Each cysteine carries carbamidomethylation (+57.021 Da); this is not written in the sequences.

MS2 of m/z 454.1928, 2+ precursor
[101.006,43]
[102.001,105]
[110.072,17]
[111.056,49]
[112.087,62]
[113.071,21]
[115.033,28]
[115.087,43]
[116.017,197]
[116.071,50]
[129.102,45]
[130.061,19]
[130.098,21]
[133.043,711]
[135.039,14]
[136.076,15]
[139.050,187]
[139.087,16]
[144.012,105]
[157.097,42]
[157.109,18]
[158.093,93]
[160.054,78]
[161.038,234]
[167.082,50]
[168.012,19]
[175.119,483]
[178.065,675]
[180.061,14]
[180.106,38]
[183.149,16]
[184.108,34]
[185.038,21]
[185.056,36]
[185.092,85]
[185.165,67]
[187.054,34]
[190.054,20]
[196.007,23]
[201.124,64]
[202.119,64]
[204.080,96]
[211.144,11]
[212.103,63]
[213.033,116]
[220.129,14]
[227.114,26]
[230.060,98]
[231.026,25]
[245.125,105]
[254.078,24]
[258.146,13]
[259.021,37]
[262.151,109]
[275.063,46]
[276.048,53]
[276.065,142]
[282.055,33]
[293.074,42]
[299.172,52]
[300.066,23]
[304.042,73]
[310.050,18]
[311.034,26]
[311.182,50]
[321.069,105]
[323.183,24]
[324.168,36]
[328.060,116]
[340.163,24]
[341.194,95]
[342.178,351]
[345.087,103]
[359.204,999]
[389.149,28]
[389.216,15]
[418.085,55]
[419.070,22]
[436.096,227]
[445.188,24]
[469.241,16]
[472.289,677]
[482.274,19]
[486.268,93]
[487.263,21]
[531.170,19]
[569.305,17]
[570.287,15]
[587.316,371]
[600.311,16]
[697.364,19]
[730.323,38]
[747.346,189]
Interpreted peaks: 175.119 (y1 +R), 262.151 (y2 +S), 359.204 (y3 +P), 472.289 (y4 +I), 587.316 (y5 +D), 747.346 (y6 +C), 321.069 (b2 +CC), 436.096 (b3 +D), 157.109 (y1-H2O), 158.093 (y1-NH3), 245.125 (y2-NH3), 341.194 (y3-H2O), 342.178 (y3-NH3), 569.305 (y5-H2O), 570.287 (y5-NH3), 730.323 (y6-NH3), 418.085 (b3-H2O), 531.170 (b4-H2O), 133.043 (a1), 293.074 (a2), 445.188 (parent-H2O++), 157.097 (internal-PS-CO), 167.082 (internal-PS-H2O), 183.149 (internal-IP-CO), 185.092 (internal-PS), 211.144 (internal-IP), 276.065 (internal-CD), 389.149 (internal-CDI), 112.087 (immonium R-NH3)
Proposed peptide: CCDIPSR
Conf.: almost certain, 99%
Elemental formula: C34H58N12O13S2; Backbone bonds with an ion: 6 of 6; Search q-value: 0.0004; Protein match: Collagen alpha-1(XII) chain (Col12a1, Q60847); Species: Mus musculus

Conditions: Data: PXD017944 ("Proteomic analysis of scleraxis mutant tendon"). The sample is from Mus musculus. Conditions of this sample: material: plantaris tendon; genotype: scleraxis mutant; treatment: mechanical overload; time: 14 days overload; extract: 4 M guanidine-HCl soluble fraction. Proteins were digested with trypsin. Which instrument? Q Exactive.